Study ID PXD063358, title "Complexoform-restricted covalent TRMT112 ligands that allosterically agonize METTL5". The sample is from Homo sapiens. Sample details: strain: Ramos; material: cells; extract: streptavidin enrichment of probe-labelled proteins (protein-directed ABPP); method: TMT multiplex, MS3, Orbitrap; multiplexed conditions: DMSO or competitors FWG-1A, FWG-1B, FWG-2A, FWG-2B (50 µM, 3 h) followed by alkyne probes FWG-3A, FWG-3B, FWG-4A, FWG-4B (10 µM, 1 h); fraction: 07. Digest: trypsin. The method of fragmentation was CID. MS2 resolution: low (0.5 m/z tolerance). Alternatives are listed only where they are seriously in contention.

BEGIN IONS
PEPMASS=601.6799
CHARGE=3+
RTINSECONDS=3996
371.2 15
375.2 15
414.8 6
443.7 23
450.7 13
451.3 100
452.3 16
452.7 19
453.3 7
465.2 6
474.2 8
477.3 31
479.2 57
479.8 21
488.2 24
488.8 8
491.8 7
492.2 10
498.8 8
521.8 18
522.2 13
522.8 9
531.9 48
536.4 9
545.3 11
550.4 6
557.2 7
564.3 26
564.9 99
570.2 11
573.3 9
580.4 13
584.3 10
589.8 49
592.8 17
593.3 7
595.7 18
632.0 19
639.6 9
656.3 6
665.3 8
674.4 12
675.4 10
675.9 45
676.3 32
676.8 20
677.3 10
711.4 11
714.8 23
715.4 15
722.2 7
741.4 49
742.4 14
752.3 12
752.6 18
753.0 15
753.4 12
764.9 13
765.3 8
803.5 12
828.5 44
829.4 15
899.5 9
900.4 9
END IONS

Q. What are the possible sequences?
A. (tmtpro)-QGLAETASPVAVSLR (confident)

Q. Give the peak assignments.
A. 479.2 is b_7-H2O(2+); 741.4 is y_7; 531.9 is b_8(2+); 828.5 is y_8; 488.2 is b_7(2+); 714.8 is b_12(2+); 375.2 is y_3; 371.2 is y_7(2+); 829.4 is y_8 M+1; 742.4 is y_7 M+1; 580.4 is b_9(2+); 674.4 is b_4; 803.5 is b_5; 545.3 is y_5; 899.5 is y_9; 665.3 is b_11(2+); 474.2 is y_4; 491.8 is y_10-H2O(2+); 414.8 is y_8(2+)

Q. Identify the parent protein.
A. Pericentriolar material 1 protein (PCM1, Q15154), residues 854 to 868.